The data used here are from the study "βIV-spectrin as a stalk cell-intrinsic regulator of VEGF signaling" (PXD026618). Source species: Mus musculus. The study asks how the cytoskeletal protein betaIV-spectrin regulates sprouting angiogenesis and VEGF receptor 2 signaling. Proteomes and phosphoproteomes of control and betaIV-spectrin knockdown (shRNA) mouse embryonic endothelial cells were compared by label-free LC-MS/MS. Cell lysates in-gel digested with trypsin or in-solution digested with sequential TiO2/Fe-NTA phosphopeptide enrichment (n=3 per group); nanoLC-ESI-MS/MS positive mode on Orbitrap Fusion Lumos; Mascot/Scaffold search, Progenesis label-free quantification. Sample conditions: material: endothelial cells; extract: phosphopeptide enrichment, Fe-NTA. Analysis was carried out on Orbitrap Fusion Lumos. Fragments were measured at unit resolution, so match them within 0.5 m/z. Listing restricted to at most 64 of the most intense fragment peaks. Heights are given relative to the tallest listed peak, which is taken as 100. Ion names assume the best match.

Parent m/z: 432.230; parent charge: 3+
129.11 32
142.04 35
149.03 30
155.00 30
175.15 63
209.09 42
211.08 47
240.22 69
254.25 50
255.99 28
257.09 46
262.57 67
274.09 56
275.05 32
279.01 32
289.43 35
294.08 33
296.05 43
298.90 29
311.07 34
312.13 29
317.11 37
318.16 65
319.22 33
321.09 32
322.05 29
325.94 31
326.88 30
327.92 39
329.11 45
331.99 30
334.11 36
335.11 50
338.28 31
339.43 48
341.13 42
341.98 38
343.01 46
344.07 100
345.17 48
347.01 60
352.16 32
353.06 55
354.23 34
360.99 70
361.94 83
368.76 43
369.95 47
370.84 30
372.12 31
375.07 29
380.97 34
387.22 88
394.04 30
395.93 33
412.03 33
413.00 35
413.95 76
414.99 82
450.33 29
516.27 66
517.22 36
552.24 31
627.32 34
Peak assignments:
y1: 175.15
b2: 257.09
y2: 274.09
y3: 387.22
y4: 516.27
Top hit: KQIT[+79.9663]VEELVR [almost certain]
Molecular formula: C53H96N15O20P | Theoretical neutral mass: 1293.6694 Da | Matched intensity: 11% | From protein: Plectin (Plec, Q9QXS1) | Taxon: Mus musculus